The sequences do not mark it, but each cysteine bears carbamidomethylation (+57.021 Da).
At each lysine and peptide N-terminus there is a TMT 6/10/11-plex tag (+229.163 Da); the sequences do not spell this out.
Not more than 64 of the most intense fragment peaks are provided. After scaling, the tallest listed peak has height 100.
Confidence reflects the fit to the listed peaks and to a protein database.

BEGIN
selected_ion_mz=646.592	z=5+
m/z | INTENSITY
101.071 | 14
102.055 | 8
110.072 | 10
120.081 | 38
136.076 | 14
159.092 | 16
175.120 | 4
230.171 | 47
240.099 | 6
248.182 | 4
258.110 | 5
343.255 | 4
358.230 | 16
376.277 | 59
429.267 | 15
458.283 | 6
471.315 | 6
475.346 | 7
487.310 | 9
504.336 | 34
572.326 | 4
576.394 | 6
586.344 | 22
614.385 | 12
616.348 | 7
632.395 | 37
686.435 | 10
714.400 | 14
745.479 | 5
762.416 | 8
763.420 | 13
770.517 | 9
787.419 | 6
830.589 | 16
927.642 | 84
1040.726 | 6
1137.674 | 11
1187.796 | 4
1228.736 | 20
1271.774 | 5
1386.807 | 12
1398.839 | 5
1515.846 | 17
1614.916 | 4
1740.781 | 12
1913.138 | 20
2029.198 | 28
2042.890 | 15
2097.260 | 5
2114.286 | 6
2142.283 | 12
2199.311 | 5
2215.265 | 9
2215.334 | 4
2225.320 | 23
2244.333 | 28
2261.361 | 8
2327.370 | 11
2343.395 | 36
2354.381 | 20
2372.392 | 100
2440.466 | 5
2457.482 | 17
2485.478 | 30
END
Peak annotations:
ion	m/z
Q immonium	101.071
E immonium	102.055
whole tag	230.171
b1	358.230
y1	376.277
b2	471.315
y2-NH3	487.310
y2	504.336
b3	586.344
y3-H2O	614.385
y3	632.395
b4	714.400
y4	745.479
b7	1271.774
b8	1386.807
b9	1515.846
b10	1614.916
b12	2029.198
a13	2114.286
b13	2142.283
b14-H2O	2225.320
b15-NH3	2354.381
Sequences that fit:
* QIDQLSKDEVGKLTQIIQQK, confident, 99%
Modifications: only the fixed ones; Calculated mass: 3227.9265 Da; Intensity explained: 39%; Bond coverage: 14 of 19; Species: Homo sapiens; Observed mass: 3227.924 Da

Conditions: The sample under study is from Homo sapiens. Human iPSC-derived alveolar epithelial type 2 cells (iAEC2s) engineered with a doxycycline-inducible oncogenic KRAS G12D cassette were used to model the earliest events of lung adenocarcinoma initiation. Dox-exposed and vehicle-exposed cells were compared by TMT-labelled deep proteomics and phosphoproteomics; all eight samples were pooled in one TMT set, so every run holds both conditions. Sample details: strain: iPSC line with NKX2-1 GFP and SFTPC tdTomato reporters; material: iPSC-derived alveolar epithelial type 2 cells; genotype: doxycycline-inducible KRAS G12D in AAVS1; extract: whole proteome; tmt mix: doxycycline vs vehicle. Digestion enzyme: trypsin. Acquisition was done on Q Exactive HF-X. The software merged each recognised isotope cluster into one peak at charge 1.